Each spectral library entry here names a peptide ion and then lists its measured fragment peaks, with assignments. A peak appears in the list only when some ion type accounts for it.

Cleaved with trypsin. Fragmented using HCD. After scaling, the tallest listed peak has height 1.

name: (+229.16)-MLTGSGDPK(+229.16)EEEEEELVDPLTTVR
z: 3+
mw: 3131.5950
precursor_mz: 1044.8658
mz: [175.118, 230.169, 333.214, 361.209, 446.297, 474.292, 476.281, 575.338, 584.356, 632.361, 668.403, 669.388, 673.377, 686.414, 713.398, 719.390, 737.896, 801.441, 802.416, 842.439, 866.940, 891.437, 931.457, 995.980, 1013.591, 1060.501, 1112.572, 1117.042, 1121.578, 1166.576, 1224.090, 1658.801]
y: [0.10, 0.21, 0.06, 0.14, 0.02, 0.11, 0.02, 0.06, 0.02, 0.03, 0.03, 0.04, 0.03, 1.00, 0.02, 0.03, 0.03, 0.04, 0.04, 0.03, 0.04, 0.42, 0.04, 0.04, 0.03, 0.10, 0.03, 0.05, 0.26, 0.02, 0.13, 0.02]
ion: ["y1", "tag ion", "a1", "b1", "a2", "b2", "y4", "b3", "internal PK(+229.16)E", "b4", "y6-H2O", "y6-NH3", "b9 2+", "y6", "internal PK(+229.16)EE", "b5", "b10 2+", "y7", "b11 2+", "internal PK(+229.16)EEE", "b12 2+", "b7", "b13 2+", "b14 2+", "y9", "b15 2+", "y17-H2O 2+", "b16 2+", "y17 2+", "b17 2+", "b18 2+", "y14"]
Match confidence: very strong

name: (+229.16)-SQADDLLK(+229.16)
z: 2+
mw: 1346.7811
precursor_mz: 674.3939
mz: [230.169, 289.206, 317.200, 376.273, 417.263, 445.258, 488.300, 489.356, 516.294, 602.439, 631.320, 717.464, 746.342, 832.489, 859.428, 903.528, 944.519, 972.513]
y: [1.00, 0.12, 0.23, 0.39, 0.11, 0.25, 0.05, 0.17, 0.09, 0.21, 0.24, 0.15, 0.74, 0.07, 0.21, 0.05, 0.05, 0.11]
ion: ["tag ion", "a1", "b1", "y1", "a2", "b2", "a3", "y2", "b3", "y3", "b4", "y4", "b5", "y5", "b6", "y6", "a7", "b7"]
Match confidence: very strong

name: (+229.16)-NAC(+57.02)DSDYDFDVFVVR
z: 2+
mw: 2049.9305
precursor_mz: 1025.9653
mz: [120.080, 136.075, 158.091, 175.118, 230.169, 247.143, 257.159, 263.101, 274.186, 279.096, 316.216, 344.211, 362.169, 378.127, 387.253, 415.247, 520.320, 575.278, 619.388, 690.303, 777.334, 881.481, 892.359, 1055.421, 1159.569, 1170.449, 1361.627, 1432.541, 1531.609]
y: [0.36, 0.18, 0.11, 0.76, 0.75, 0.16, 0.16, 0.09, 0.08, 0.08, 0.18, 0.44, 0.09, 0.08, 0.14, 0.19, 0.11, 0.15, 1.00, 0.44, 0.10, 0.57, 0.56, 0.12, 0.37, 0.37, 0.26, 0.44, 0.08]
ion: ["imm F", "imm Y", "y1-NH3", "y1", "tag ion", "internal VF", "y2-NH3", "internal DF", "y2", "internal DY", "a1", "b1", "internal FDV", "internal DFD", "a2", "b2", "y4", "b3", "y5", "b4", "b5", "y7", "b6", "b7", "y9", "b8", "y11", "b10", "b11"]
Match confidence: very strong

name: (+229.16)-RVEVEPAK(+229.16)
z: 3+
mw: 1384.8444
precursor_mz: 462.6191
mz: [193.638, 230.169, 272.685, 307.693, 376.273, 386.269, 421.748, 447.310, 468.310, 470.273, 544.362, 597.351, 614.379, 655.393, 696.418, 713.444, 814.492, 825.460, 842.487]
y: [0.18, 0.54, 0.19, 0.94, 0.68, 0.11, 0.45, 0.74, 0.30, 0.24, 1.00, 0.88, 0.29, 0.13, 0.30, 0.14, 0.30, 0.18, 0.31]
ion: ["b1 2+", "tag ion", "y3 2+", "b3 2+", "y1", "b1", "b5 2+", "y2", "b2-NH3", "b6 2+", "y3", "b3-NH3", "b3", "y4-H2O", "b4-NH3", "b4", "a5", "b5-NH3", "b5"]
Match confidence: very strong

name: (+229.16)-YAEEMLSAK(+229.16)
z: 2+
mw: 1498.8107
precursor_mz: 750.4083
mz: [230.169, 330.128, 365.236, 376.273, 393.231, 436.273, 447.310, 464.268, 534.341, 565.315, 593.309, 647.425, 694.355, 722.350, 778.463, 825.395, 853.389, 907.507, 966.473, 1053.503, 1107.584]
y: [1.00, 0.06, 0.19, 0.21, 0.30, 0.07, 0.13, 0.16, 0.24, 0.08, 0.28, 0.14, 0.16, 0.57, 0.12, 0.09, 0.39, 0.07, 0.16, 0.10, 0.10]
ion: ["tag ion", "internal AEE", "a1", "y1", "b1", "a2", "y2", "b2", "y3", "a3", "b3", "y4", "a4", "b4", "y5", "a5", "b5", "y6", "b6", "b7", "y8"]
Match confidence: very strong